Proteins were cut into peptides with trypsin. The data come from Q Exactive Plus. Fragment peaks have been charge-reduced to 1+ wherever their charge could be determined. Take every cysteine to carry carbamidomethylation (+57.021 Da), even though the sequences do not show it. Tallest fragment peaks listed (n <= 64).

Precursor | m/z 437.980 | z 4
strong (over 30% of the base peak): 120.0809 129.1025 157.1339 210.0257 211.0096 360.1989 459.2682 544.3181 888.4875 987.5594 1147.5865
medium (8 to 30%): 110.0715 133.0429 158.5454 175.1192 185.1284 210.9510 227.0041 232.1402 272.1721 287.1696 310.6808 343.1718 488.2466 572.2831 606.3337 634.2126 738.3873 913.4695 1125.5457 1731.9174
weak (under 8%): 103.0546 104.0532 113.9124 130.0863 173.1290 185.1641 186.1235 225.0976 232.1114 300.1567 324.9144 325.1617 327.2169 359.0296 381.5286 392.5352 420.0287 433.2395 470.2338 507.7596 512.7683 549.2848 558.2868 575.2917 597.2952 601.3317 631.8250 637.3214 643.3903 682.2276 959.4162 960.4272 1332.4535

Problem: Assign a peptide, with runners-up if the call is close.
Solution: {"AIDKAKGGGDETFVQGR": 0.99}

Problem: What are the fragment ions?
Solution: 175.1192 y1, 232.1402 y2, 360.1989 y3, 459.2682 y4, 606.3337 y5, 185.1284 b2, 300.1567 b3, 913.4695 b10, 572.2831 b12^2, 343.1718 y3-NH3, 1125.5457 b12-H2O, 157.1339 a2, 120.0809 immonium F

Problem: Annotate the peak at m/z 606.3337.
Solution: Ion y5 is the peak at m/z 606.3337: the last 5 residues (FVQGR), charge 1+.

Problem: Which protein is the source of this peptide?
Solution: Probable transcriptional regulatory protein YeeN (yeeN, Q8X8V5), residues 67 to 83.

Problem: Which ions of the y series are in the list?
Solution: y1, y2, y3, y4 and y5.

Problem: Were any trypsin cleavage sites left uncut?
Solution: Yes: after K4 and K6 (2 in all).